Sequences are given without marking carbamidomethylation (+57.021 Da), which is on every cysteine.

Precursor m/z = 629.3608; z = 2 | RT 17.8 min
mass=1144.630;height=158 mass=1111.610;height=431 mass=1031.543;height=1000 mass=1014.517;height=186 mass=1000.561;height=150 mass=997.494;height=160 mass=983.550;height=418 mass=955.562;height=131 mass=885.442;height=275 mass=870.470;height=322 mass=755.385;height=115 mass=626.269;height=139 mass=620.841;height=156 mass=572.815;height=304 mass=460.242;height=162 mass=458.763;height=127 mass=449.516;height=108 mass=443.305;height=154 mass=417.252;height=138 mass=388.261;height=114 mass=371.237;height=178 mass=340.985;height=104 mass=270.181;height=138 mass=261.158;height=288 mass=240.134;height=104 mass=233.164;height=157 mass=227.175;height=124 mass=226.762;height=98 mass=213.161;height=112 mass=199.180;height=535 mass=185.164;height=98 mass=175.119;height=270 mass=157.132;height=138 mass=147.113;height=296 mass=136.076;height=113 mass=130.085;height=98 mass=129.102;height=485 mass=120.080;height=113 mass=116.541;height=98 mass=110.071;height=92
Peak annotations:
147.113,y(1) +K
458.763,y(8)++
1031.543,y(9) +D
1144.630,y(10) +I
572.815,y(10)++
227.175,b(2) +II
870.470,b(8)
983.550,b(9) +L
1111.610,b(10) +Q
129.102,y(1)-H2O
130.085,y(1)-NH3
1014.517,y(9)-NH3
199.180,a(2)
620.841,precursor-NH3++
Candidate sequences:
1. IIDSVRGELQK: very high, 99%
Mods: none; Theoretical neutral mass: 1256.7089 Da; Precursor neutral mass: 1256.707 Da; Order not shown by the fragments: S4-E8

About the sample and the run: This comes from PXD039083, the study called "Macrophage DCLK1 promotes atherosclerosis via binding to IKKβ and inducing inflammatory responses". The sample under study is from Homo sapiens. Sample details: strain: HEK293T; material: cell lysate immunoprecipitate; genotype: Flag-DCLK1 overexpression; extract: co-immunoprecipitation. Digest: trypsin. Instrument and fragmentation method: Q Exactive Plus, HCD.